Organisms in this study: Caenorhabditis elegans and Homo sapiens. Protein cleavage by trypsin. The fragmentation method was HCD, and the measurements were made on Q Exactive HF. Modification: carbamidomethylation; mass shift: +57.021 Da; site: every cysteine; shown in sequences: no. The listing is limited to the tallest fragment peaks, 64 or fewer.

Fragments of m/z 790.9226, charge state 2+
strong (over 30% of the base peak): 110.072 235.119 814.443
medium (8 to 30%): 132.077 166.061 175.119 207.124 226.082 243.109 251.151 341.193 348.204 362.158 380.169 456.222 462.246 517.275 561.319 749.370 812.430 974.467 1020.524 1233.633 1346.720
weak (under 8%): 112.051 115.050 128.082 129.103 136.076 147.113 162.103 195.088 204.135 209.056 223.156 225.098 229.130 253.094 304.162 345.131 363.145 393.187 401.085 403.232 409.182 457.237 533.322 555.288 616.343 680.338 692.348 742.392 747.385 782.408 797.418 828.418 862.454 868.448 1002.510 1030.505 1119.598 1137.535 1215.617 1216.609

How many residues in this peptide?
15 amino acid residues.

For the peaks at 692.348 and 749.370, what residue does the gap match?
The gap equals 57.022 and corresponds to glycine (G), which has a residue mass of 57.021.

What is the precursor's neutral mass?
(m/z − 1.00728) × 2 = 1579.831 Da.

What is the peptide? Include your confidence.
PHLNVGTIGHVDHGK
ID confidence: very high, 99%

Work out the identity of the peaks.
ion	m/z
imm(H)	110.072
y1-H2O	129.103
y1	147.113
int GH	195.088
y2	204.135
a2	207.124
int HL-CO	223.156
int DH-CO	225.098
b2	235.119
int HL	251.151
int DH	253.094
y3	341.193
b3	348.204
int GHVD	409.182
y4	456.222
b4	462.246
a5	533.322
y5	555.288
b5	561.319
y6	692.348
y14 2+	742.392
y7	749.370
parent-NH3 2+	782.408
y8	862.454
y10-H2O	1002.510
y10	1020.524
y11	1119.598
y12-H2O	1215.617
y12-NH3	1216.609
y12	1233.633
y13	1346.720

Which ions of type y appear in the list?
y1, y2, y3, y4, y5, y6, y7, y8, y10, y11, y12, y13 and y14.